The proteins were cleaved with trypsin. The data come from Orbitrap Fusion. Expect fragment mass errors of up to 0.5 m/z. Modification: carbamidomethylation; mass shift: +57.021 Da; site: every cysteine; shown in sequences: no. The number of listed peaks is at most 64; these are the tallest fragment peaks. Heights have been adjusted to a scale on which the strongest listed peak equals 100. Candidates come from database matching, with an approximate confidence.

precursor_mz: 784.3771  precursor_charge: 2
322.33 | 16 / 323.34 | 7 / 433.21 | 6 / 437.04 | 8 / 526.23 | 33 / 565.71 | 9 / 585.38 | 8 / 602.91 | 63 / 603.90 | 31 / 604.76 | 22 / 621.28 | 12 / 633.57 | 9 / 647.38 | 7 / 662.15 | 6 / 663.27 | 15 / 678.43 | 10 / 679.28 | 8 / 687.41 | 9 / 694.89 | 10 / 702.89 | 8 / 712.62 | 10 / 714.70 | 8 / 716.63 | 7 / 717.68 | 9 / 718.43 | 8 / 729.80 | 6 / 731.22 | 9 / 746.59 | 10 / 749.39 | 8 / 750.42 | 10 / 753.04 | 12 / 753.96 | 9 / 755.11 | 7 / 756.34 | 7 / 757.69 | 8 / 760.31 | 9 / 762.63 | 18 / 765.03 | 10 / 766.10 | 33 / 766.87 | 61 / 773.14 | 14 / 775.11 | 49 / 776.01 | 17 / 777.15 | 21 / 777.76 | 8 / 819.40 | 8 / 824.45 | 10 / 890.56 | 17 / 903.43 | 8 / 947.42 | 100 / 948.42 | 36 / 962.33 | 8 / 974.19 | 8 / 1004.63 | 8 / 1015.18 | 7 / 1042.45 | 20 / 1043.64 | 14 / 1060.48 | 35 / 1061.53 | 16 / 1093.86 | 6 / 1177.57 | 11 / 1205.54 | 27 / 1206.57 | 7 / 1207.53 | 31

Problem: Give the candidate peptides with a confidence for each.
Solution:
1) GSTDFLGINHYSTR: near certain

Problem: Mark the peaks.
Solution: 947.42 = y8, 775.11 = p-H2O 2+, 948.42 = y8 M+1, 1060.48 = y9, 526.23 = y4, 1207.53 = y10, 1205.54 = b11, 1042.45 = b10, 1061.53 = y9 M+1, 663.27 = y5, 1043.64 = b10 M+1, 621.28 = b6, 1177.57 = a11, 760.31 = y6-NH3, 756.34 = y13 2+, 1206.57 = b11 M+1

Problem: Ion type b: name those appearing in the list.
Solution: b6, b10 and b11.